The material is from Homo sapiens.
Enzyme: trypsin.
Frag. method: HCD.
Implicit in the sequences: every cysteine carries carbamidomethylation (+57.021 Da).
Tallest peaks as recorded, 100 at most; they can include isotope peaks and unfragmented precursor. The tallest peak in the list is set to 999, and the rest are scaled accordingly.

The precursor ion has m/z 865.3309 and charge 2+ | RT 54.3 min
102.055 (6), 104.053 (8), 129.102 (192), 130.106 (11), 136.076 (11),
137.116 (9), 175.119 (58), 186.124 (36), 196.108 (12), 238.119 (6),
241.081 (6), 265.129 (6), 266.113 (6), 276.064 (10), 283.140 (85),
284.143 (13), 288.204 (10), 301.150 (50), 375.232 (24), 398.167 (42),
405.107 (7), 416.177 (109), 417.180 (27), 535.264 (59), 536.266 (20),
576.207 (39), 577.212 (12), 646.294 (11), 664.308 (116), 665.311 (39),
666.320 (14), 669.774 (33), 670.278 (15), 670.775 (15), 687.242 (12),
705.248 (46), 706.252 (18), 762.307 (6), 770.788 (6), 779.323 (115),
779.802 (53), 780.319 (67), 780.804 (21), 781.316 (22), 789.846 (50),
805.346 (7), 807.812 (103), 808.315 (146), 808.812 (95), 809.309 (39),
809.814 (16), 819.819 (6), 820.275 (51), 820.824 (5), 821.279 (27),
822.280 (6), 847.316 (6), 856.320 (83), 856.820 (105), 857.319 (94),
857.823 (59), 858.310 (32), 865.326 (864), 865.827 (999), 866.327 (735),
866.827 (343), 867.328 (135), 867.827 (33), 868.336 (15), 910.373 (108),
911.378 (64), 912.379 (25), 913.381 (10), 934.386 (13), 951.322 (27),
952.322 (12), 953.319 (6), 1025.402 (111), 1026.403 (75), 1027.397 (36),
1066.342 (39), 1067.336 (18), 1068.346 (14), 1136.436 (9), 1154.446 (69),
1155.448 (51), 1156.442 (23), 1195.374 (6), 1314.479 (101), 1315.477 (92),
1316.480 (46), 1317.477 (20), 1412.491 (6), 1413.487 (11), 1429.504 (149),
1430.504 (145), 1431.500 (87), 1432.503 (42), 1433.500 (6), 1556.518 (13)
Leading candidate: DGKN(+0.98)CEDMDECSIR, high, 99%
Modifications: deamidation on N4 | Molecular formula: C64H104N20O30S3 | Precursor error: +4.8 ppm | Matched intensity: 86% | Cleavages seen: 12 of 13 | Protein match: Fibrillin-1 (FBN1, P35555) | Location: 566-579 | Species: Homo sapiens | Residues whose order the peaks leave open: G2-K3
Peak assignments: 865.83: precursor²⁺ M+1; 865.33: precursor²⁺; 866.33: precursor²⁺ M+2; 866.83: precursor²⁺ M+3; 1429.50: y11; 808.32: y13²⁺ M+1; 1430.50: y11 M+1; 664.31: y5; 1025.40: y8; 416.18: b4; 910.37: y7; 856.82: precursor-NH3²⁺; 807.81: y13²⁺; 1314.48: y10; 808.81: y13²⁺ M+2; 857.32: precursor-NH3²⁺ M+1; 1315.48: y10 M+1; 1431.50: y11 M+2; 283.14: b3-H2O; 856.32: precursor-H2O²⁺; 1026.40: y8 M+1; 1154.45: y9; 911.38: y7 M+1; 857.82: precursor-NH3²⁺ M+2; 535.26: y4; 175.12: y1; 1155.45: y9 M+1; 820.28: b7; 301.15: b3; 705.25: b6; 1316.48: y10 M+2; 398.17: b4-H2O; 1432.50: y11 M+3; 576.21: b5; 1066.34: b9; 809.31: y13²⁺ M+3; 665.31: y5 M+1; 186.12: GK internal; 417.18: b4 M+1; 951.32: b8; 821.28: b7 M+1; 912.38: y7 M+2; 375.23: y3; 1156.44: y9 M+2; 1317.48: y10 M+3; 536.27: y4 M+1; 706.25: b6 M+1; 1067.34: b9 M+1; 1068.35: b9 M+2; 666.32: y5 M+2; 284.14: b3-H2O M+1; 577.21: b5 M+1; 952.32: b8 M+1; 687.24: b6-H2O; 646.29: y5-H2O; 913.38: y7 M+3; 288.20: y2; 276.06: N(+0.98)C internal; 1136.44: y9-H2O; 104.05: imm M; 405.11: N(+0.98)CE internal; 1195.37: b10; 822.28: b7 M+2; 770.79: y12-NH3²⁺; 953.32: b8 M+2; 102.06: imm E; 762.31: y6-NH3